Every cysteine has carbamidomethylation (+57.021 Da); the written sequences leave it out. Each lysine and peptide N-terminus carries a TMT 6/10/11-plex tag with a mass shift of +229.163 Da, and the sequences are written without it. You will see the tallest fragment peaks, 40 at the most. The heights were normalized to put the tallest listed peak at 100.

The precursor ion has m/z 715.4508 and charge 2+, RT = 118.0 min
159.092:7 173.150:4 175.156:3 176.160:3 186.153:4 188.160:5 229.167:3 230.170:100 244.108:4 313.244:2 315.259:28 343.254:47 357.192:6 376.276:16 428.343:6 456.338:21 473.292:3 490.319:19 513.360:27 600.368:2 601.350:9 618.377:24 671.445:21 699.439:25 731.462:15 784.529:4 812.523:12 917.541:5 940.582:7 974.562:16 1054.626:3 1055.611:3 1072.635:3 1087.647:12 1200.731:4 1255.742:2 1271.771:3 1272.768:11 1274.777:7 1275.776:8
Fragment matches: 376.276 = y1, 490.319 = y2, 618.377 = y3, 731.462 = y4, 917.541 = y5, 974.562 = y6, 1087.647 = y7, 343.254 = b1, 456.338 = b2, 513.360 = b3, 699.439 = b4, 812.523 = b5, 940.582 = b6, 1054.626 = b7, 473.292 = y2-NH3, 600.368 = y3-H2O, 601.350 = y3-NH3, 315.259 = a1, 428.343 = a2, 671.445 = a4, 784.529 = a5, 244.108 = int. GW, 357.192 = int. LGW, 159.092 = imm W, 230.170 = whole tag
Putative peptide: LLGWIQNK [0.99]
Chemical formula: C62[13C]8H114N14[15N]2O15 | Theoretical neutral mass: 1428.8859 Da | Precursor mass error: +0.8 ppm | Explained intensity: 87% | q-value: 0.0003

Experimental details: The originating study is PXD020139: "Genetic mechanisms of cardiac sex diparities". The biological material was derived from Mus musculus. Sample conditions: material: heart; mixed conditions: sexes and strains or genotypes in one TMT set; fraction: 3. Peptides were produced with trypsin as the protease. Which instrument and fragmentation? Q Exactive HF and HCD.